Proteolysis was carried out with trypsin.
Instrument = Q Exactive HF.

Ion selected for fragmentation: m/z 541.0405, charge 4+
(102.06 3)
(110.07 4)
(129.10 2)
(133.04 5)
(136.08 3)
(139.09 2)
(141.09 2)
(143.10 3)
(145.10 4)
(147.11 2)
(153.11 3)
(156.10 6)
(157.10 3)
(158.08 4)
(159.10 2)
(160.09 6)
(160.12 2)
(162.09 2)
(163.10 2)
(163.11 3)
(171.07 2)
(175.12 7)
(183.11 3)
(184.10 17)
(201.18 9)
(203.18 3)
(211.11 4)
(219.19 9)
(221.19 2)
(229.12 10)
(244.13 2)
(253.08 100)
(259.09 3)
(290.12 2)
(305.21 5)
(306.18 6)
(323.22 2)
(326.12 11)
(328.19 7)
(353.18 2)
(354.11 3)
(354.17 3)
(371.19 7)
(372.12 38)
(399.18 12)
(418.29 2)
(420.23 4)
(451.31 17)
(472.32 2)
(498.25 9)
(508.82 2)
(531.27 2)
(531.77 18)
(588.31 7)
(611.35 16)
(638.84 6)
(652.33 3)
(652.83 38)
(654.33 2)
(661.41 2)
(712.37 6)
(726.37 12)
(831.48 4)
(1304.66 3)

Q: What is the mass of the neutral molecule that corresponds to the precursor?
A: With 1.00728 as the proton mass, (m/z − 1.00728) × 4 = 2160.133 Da.

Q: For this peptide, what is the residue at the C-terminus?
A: Lysine, symbol K.

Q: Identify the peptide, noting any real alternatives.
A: (itraq8)-DIEREDIEFVC(cam)K(itraq8) (near certain)

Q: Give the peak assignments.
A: E immonium 102.06; C(cam) immonium 133.04; tag ion 305.21; y(2)++ 306.18; b(1) 420.23; y(1) 451.31; b(6)++ 531.77; b(7)++ 588.31; y(2) 611.35; b(8)++ 652.83; b(9)++ 726.37; b(8) 1304.66

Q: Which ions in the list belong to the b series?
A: b1, b6, b7, b8 and b9.

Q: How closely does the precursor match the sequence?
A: The theoretical value, m/z 541.0409, yields a relative error of -0.8 ppm.